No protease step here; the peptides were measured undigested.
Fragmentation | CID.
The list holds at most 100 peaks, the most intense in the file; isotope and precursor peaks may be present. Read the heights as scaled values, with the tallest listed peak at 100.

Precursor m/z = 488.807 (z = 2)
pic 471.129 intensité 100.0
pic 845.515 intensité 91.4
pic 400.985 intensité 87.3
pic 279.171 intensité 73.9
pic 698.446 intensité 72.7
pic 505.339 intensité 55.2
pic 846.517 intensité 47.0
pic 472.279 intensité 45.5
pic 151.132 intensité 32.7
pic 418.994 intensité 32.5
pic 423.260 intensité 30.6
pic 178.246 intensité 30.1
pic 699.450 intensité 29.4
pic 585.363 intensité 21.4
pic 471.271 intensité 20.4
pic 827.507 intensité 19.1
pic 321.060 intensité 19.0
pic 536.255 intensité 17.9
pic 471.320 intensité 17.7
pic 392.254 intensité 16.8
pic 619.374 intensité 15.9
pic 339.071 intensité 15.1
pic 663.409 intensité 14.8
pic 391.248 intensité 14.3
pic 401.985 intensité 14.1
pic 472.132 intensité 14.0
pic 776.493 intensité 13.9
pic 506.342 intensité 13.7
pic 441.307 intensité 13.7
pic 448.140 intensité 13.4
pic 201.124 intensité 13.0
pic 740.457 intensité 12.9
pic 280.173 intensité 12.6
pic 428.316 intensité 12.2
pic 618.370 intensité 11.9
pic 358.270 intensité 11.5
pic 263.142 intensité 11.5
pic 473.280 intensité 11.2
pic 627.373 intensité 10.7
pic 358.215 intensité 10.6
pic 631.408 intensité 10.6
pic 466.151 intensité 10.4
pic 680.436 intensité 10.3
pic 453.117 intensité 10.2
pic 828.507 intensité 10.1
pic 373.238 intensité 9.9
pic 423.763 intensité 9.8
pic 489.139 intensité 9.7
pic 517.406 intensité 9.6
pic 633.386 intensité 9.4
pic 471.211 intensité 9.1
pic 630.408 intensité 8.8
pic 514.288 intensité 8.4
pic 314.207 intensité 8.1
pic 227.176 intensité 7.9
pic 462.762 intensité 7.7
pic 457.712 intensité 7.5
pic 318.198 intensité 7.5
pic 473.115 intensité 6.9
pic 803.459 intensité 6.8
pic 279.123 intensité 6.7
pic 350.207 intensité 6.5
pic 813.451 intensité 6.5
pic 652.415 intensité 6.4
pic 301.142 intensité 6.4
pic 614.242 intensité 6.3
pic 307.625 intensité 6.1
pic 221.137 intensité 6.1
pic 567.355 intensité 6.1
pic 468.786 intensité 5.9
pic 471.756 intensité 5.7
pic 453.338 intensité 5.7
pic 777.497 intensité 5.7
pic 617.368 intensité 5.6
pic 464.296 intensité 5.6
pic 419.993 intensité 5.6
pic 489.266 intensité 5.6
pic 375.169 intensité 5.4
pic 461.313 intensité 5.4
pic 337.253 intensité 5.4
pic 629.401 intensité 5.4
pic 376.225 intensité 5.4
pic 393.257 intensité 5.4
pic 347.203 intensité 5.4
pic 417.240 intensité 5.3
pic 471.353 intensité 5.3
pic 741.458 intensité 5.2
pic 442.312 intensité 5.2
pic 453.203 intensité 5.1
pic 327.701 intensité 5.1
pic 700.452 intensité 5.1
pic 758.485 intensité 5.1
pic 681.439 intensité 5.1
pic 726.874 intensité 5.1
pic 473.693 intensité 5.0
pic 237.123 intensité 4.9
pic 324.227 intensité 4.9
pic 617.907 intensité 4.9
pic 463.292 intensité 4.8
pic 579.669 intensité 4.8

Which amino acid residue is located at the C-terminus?
Leucine or isoleucine (L/I).

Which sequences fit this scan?
TVIGTLLFL (confident, 99%)

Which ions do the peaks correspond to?
201.124 → b2
279.171 → y2
280.173 → y2 isotope
314.207 → b3
392.254 → y3
393.257 → y3 isotope
472.279 → b5
473.280 → b5 isotope
505.339 → y4
506.342 → y4 isotope
567.355 → b6-H2O
585.363 → b6
663.409 → y6
680.436 → b7-H2O
681.439 → b7-H2O isotope
698.446 → b7
699.450 → b7 isotope
700.452 → b7 2nd isotope
758.485 → y7-H2O
776.493 → y7
777.497 → y7 isotope
827.507 → b8-H2O
828.507 → b8-H2O isotope
845.515 → b8
846.517 → b8 isotope

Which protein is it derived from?
Calcium release-activated calcium channel protein 1 (ORAI1, Q96D31), residues 180 to 188.

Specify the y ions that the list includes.
y2, y3, y4, y6 and y7.

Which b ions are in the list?
b2, b3, b5, b6, b7 and b8.